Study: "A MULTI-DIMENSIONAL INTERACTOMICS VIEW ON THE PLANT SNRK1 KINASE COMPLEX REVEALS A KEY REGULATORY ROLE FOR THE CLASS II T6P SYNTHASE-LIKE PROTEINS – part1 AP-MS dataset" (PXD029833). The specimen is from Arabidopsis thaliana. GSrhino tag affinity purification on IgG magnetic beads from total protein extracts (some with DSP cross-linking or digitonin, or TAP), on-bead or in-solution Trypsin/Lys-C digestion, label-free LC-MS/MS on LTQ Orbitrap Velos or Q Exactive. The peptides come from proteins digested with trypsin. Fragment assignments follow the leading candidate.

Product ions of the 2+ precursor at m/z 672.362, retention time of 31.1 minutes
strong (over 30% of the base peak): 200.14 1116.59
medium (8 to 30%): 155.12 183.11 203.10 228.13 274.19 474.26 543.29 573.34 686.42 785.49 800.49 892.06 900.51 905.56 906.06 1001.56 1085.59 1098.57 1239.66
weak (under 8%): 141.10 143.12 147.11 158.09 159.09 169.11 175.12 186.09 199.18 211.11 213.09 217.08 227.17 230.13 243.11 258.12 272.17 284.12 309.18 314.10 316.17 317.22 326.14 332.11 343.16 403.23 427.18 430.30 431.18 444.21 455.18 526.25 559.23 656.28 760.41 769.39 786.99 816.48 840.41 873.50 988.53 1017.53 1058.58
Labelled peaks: 1116.59 (y10); 200.14 (a2); 686.42 (y6); 1001.56 (y9); 573.34 (y5); 785.49 (y7); 900.51 (y8); 228.13 (b2); 474.26 (y4); 274.19 (y2); 1098.57 (y10-H2O); 175.12 (y1); 343.16 (b3); 211.11 (b2-NH3); 158.09 (y1-NH3); 431.18 (int. DTDV); 559.23 (b5); 332.11 (int. DTD); 403.23 (y3); 326.14 (b3-NH3); 217.08 (int. DT); 427.18 (b4-NH3); 314.10 (int. DTD-H2O); 444.21 (b4)
Matches:
- NIDTDVIVAEVR (prob. 99%)
Mods: none; Bond coverage: 10 of 11; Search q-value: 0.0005; Order not shown by the fragments: N1-I2